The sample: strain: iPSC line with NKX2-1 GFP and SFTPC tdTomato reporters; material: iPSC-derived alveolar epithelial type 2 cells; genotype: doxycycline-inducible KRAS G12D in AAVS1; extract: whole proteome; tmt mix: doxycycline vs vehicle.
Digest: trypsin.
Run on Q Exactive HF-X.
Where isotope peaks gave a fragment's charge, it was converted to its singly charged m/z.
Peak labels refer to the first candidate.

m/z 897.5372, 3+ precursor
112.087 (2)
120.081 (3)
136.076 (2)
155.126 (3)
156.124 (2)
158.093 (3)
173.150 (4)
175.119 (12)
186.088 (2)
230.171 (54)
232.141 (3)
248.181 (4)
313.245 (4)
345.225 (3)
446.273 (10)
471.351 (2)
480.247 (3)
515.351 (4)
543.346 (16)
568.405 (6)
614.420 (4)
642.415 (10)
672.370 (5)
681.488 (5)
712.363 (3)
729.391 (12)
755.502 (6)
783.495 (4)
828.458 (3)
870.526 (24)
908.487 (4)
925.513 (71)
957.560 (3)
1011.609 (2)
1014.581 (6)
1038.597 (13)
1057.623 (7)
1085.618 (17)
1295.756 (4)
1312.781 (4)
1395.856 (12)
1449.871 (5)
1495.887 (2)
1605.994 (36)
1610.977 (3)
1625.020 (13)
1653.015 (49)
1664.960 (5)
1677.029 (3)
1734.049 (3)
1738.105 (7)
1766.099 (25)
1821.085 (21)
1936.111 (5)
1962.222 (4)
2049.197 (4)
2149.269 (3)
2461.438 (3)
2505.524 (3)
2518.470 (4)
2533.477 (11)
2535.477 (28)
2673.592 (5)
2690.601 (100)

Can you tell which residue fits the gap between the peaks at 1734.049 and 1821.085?
It works out to 87.036, which fits serine (S) (residue mass 87.032).

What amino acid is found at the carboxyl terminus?
R = arginine.

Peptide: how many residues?
Number of residues: 22.

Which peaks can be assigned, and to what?
Imm-R-NH3 at 112.087 | a2 at 158.093 | y1 at 175.119 | b2 at 186.088 | cleaved tag at 230.171 | y2 at 232.141 | y3 at 345.225 | y4 at 446.273 | internal-IK(tmt) at 471.351 | internal-PVGPE at 480.247 | a3 at 515.351 | b3 at 543.346 | internal-PIK(tmt) at 568.405 | a4 at 614.420 | b4 at 642.415 | y6 at 672.370 | internal-PIK(tmt)I at 681.488 | y7-NH3 at 712.363 | y7 at 729.391 | b5 at 755.502 | y8 at 828.458 | b6 at 870.526 | y9-NH3 at 908.487 | y9 at 925.513 | b7 at 957.560 | b8 at 1014.581 | y10 at 1038.597 | a9 at 1057.623 | b9 at 1085.618 | b11 at 1295.756 | y11 at 1395.856 | y13 at 1605.994 | a12 at 1625.020 | b12 at 1653.015 | y14 at 1677.029 | y15 at 1734.049 | a13 at 1738.105 | b13 at 1766.099 | y16 at 1821.085 | y17 at 1936.111 | b15 at 1962.222 | y18 at 2049.197 | y20 at 2505.524 | precursor at 2690.601

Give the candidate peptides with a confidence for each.
- GQK(tmt)VLDSGAPIK(tmt)IPVGPETLGR | firm, 99%

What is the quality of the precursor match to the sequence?
The m/z calculates to 897.5372, so the error is +0.1 ppm.

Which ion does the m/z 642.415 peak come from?
The ion b4 gives the peak at m/z 642.415; it corresponds to the first 4 residues (GQKV), charge 1+.

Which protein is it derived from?
ATP synthase F(1) complex subunit beta, mitochondrial (ATP5F1B, P06576), residues 122 to 143.

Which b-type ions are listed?
b2, b3, b4, b5, b6, b7, b8, b9, b11, b12, b13 and b15.